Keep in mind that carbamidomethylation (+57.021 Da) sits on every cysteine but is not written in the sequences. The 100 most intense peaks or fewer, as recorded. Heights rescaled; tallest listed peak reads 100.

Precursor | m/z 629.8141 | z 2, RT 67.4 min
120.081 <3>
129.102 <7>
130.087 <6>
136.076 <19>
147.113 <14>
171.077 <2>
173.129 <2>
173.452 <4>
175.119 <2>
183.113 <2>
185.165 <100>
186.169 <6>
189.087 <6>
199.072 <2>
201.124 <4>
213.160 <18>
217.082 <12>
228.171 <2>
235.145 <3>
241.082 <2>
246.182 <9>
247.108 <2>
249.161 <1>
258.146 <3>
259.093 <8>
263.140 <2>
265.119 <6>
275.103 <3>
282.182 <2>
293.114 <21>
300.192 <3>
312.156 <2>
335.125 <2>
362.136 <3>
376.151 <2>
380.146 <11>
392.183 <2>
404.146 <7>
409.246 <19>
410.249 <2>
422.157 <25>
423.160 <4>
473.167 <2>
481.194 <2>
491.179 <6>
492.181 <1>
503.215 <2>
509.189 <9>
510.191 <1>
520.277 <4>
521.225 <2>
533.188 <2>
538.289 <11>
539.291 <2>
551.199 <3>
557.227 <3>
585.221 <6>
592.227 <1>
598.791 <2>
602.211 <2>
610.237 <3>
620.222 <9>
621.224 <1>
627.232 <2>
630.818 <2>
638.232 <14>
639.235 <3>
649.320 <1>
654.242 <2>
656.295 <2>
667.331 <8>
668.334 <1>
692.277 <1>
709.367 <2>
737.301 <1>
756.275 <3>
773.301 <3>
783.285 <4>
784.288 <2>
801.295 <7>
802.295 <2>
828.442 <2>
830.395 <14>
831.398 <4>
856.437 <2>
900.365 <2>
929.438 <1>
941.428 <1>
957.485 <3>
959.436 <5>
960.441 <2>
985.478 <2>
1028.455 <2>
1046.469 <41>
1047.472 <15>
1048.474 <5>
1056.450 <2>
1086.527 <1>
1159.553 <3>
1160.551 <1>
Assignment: VISEYEEYVK
Probability correct: 99%
PTMs: none
Elemental formula: C58H87N11O20
Precursor error: +0.6 ppm
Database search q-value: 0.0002
Protein match: Aspartate--tRNA ligase (aspS, Q8RGJ4)
Position in protein: 340-349
Precursor neutral mass: 1257.614 Da
Order taken from the database: none
Peak identities: y1-18 (129.102), y1-17 (130.087), immonium Y (136.076), y1 (147.113), int IS-28 (173.129), int IS-18 (183.113), a2 (185.165), a2 isotope (186.169), int SE-28 (189.087), int SE-18 (199.072), int IS (201.124), b2 (213.160), int SE (217.082), y2-18 (228.171), int YV-28 (235.145), int EE-18 (241.082), y2 (246.182), int EE (259.093), int YV (263.140), int EY-28 (265.119), int EY-18 (275.103), b3-18 (282.182), int EY (293.114), b3 (300.192), int SEY-18 (362.136), int SEY (380.146), int EYV (392.183), int EYE-18 (404.146), y3 (409.246), y3 isotope (410.249), int EYE (422.157), int EYE isotope (423.160), int SEYE (509.189), int SEYE isotope (510.191), y4-18 (520.277), int EEYV (521.225), y4 (538.289), y4 isotope (539.291), int EYEE (551.199), int YEEY (585.221), y5-18 (649.320), y5 (667.331), y5 isotope (668.334), y6 (830.395), y6 isotope (831.398), y7-18 (941.428), y7 (959.436), y7 isotope (960.441), y8-18 (1028.455), y8 (1046.469), y8 isotope (1047.472), y8 2nd isotope (1048.474), y9 (1159.553), y9 isotope (1160.551)

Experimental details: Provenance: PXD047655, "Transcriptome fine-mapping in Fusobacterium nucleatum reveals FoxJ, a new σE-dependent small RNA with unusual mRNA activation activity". The sample was sourced from Fusobacterium nucleatum subsp. nucleatum ATCC 23726. Experimental condition: strain: ATCC 23726; material: cells; genome: NZ_CP028109.1. The proteins underwent trypsin digestion. Spectra were recorded on Orbitrap Fusion using HCD fragmentation.